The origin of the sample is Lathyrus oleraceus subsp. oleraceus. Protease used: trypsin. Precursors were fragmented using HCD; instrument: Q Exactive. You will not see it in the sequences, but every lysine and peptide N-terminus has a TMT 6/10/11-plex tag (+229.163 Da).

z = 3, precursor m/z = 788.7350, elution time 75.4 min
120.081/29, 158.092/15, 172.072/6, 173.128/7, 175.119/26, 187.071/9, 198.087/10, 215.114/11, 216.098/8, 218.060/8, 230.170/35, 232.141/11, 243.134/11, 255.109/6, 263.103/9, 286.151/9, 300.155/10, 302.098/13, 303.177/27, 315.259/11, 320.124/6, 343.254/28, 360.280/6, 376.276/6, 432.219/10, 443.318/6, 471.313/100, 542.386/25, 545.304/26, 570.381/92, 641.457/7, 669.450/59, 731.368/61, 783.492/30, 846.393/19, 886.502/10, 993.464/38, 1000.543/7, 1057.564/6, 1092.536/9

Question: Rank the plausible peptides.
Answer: LQVVNCNGNTVFDGELEAGR
Match confidence: confident

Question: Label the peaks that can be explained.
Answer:
120.081 → imm(F)
158.092 → y1-NH3
172.072 → internal NG
175.119 → y1
187.071 → internal GE
198.087 → internal NT-H2O
215.114 → y2-NH3
216.098 → internal NT
218.060 → internal NC
230.170 → cleaved tag
232.141 → y2
243.134 → internal EL
263.103 → internal FD
286.151 → y3-NH3
300.155 → internal GEL
302.098 → internal DGE
303.177 → y3
315.259 → a1
320.124 → internal FDG
343.254 → b1
432.219 → y4
443.318 → a2
471.313 → b2
542.386 → a3
545.304 → y5
570.381 → b3
641.457 → a4
669.450 → b4
731.368 → y7
783.492 → b5
846.393 → y8
886.502 → b6
993.464 → y9
1000.543 → b7
1057.564 → b8
1092.536 → y10